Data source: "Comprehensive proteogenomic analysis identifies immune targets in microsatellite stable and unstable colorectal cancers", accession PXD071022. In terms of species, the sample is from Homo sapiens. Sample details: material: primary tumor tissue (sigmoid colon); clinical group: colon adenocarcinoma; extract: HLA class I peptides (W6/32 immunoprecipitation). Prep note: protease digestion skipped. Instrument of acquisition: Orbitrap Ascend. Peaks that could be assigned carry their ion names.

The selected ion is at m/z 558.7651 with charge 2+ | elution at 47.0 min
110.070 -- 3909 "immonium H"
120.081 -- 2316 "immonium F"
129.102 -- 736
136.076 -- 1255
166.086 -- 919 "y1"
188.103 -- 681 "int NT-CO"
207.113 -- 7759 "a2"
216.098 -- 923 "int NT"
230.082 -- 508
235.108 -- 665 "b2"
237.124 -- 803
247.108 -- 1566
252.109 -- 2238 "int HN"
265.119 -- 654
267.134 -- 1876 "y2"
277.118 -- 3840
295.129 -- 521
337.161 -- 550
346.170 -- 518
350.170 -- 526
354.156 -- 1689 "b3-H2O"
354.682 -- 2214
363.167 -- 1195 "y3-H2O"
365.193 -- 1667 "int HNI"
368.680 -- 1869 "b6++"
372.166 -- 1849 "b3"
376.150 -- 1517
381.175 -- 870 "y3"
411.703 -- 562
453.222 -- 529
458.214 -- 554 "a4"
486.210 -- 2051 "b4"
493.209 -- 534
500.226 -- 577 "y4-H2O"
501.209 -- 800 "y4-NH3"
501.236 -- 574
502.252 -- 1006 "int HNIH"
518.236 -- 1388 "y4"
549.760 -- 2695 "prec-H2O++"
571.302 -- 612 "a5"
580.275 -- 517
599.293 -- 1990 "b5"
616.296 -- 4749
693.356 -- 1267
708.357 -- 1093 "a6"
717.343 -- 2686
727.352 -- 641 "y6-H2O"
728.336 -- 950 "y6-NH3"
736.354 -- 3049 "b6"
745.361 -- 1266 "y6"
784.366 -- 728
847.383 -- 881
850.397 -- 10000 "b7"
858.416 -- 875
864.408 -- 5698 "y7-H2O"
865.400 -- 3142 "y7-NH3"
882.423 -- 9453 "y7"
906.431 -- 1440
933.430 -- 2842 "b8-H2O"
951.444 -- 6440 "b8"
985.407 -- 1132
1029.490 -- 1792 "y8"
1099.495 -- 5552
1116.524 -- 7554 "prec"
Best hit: SFHNIHNTF (prob. 0.99)
Formula: C51H69N15O14; Precursor error: +0.7 ppm; Intensity explained: 72%; Protein: Mitotic checkpoint protein BUB3 (BUB3, O43684); Observed mass: 1115.516 Da; Stretches of unproven order: none